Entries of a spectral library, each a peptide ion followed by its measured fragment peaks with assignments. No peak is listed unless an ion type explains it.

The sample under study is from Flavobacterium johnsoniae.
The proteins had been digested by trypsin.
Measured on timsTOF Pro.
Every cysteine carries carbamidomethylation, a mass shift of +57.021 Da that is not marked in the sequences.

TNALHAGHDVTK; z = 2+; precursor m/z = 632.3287
<pre>
1. mass_to_charge=216.100, ab=24, annotation=b2
2. mass_to_charge=287.138, ab=27, annotation=b3
3. mass_to_charge=310.114, ab=44, annotation=GHD internal
4. mass_to_charge=400.220, ab=35, annotation=b4
5. mass_to_charge=432.722, ab=28, annotation=y8^2
6. mass_to_charge=462.256, ab=36, annotation=y4
7. mass_to_charge=537.272, ab=59, annotation=b5
8. mass_to_charge=550.764, ab=40, annotation=b11-NH3^2
9. mass_to_charge=559.279, ab=35, annotation=b11^2
10. mass_to_charge=573.285, ab=25, annotation=y11-NH3^2
11. mass_to_charge=608.320, ab=21, annotation=b6
12. mass_to_charge=623.318, ab=20, annotation=p-H2O^2
13. mass_to_charge=623.806, ab=89, annotation=p-NH3^2
14. mass_to_charge=656.343, ab=138, annotation=y6
15. mass_to_charge=727.370, ab=121, annotation=y7
16. mass_to_charge=864.434, ab=344, annotation=y8
17. mass_to_charge=917.421, ab=89, annotation=b9
18. mass_to_charge=1030.547, ab=26, annotation=y10-H2O
19. mass_to_charge=1263.642, ab=1000, annotation=p
</pre>
Probability: 0.99

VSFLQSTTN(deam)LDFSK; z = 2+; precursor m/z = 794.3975
<pre>
1. mass_to_charge=316.164, ab=822, annotation=b3-H2O
2. mass_to_charge=334.177, ab=403, annotation=b3
3. mass_to_charge=496.241, ab=373, annotation=y4
4. mass_to_charge=557.306, ab=327, annotation=b5-H2O
5. mass_to_charge=575.322, ab=291, annotation=b5
6. mass_to_charge=609.324, ab=550, annotation=y5
7. mass_to_charge=724.352, ab=387, annotation=y6
8. mass_to_charge=825.405, ab=287, annotation=y7
9. mass_to_charge=926.459, ab=345, annotation=y8
10. mass_to_charge=961.462, ab=218, annotation=b9-H2O
11. mass_to_charge=1013.476, ab=1000, annotation=y9
12. mass_to_charge=1124.519, ab=402, annotation=y10-NH3
13. mass_to_charge=1141.540, ab=624, annotation=y10
14. mass_to_charge=1401.672, ab=222, annotation=y12
</pre>
Probability: 0.99

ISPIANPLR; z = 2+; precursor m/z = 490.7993
<pre>
1. mass_to_charge=385.255, ab=79, annotation=y3
2. mass_to_charge=434.258, ab=62, annotation=y8^2
3. mass_to_charge=499.306, ab=126, annotation=y4
4. mass_to_charge=570.336, ab=901, annotation=y5
5. mass_to_charge=683.420, ab=187, annotation=y6
6. mass_to_charge=763.455, ab=63, annotation=y7-NH3
7. mass_to_charge=780.475, ab=1000, annotation=y7
8. mass_to_charge=867.505, ab=180, annotation=y8
</pre>
Probability: 0.99